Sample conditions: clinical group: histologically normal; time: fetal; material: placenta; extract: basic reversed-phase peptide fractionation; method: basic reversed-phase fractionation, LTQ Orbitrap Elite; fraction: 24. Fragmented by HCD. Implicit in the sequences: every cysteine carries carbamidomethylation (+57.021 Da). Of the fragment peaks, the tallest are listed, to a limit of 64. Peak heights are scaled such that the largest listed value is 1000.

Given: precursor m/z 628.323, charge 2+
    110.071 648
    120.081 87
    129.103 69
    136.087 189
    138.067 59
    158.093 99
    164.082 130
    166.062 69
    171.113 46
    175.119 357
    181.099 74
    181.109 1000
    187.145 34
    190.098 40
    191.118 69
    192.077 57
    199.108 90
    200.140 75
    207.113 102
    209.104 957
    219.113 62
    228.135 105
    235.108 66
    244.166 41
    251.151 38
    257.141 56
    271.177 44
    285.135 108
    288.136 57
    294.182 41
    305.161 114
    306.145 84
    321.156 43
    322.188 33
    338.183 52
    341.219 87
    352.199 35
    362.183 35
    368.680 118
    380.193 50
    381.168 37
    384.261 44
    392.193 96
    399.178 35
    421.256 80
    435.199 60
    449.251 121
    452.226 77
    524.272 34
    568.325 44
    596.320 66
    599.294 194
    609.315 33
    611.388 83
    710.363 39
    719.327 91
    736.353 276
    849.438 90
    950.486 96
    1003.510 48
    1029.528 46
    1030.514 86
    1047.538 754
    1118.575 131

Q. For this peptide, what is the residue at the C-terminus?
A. R, arginine.

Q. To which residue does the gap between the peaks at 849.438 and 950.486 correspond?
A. The spacing of 101.048 matches threonine (T), whose residue mass is 101.048.

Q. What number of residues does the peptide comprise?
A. It contains 10 residues.

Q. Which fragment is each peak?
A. imm(H) (110.071), imm(F) (120.081), y1-NH3+ (158.093), internal PT-CO (171.113), y1+ (175.119), internal PT-H2O (181.099), a2+ (181.109), internal PT (199.108), b2+ (209.104), internal IH (251.151), internal HF-CO (257.141), internal HF (285.135), y2-NH3+ (321.156), y2+ (338.183), internal TIH (352.199), y5++ (368.680), internal HFN (399.178), y3-NH3+ (435.199), internal PTIH (449.251), y3+ (452.226), y8++ (524.272), internal PTIHF (596.320), y4+ (599.294), internal PTIHFN (710.363), y5-NH3+ (719.327), y5+ (736.353), y6+ (849.438), y7+ (950.486), y8-H2O+ (1029.528), y8-NH3+ (1030.514), y8+ (1047.538), y9+ (1118.575)

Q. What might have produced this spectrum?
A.
  HAPTIHFNYR, probability 99%

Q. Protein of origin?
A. Oxygen-dependent coproporphyrinogen-III oxidase, mitochondrial (CPOX, P36551), residues 253 to 262.

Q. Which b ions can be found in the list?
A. b2.

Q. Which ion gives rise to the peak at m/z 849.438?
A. The m/z 849.438 peak is y6+, meaning the last 6 residues (IHFNYR), charge 1+.

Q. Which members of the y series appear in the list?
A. y1, y2, y3, y4, y5, y6, y7, y8 and y9.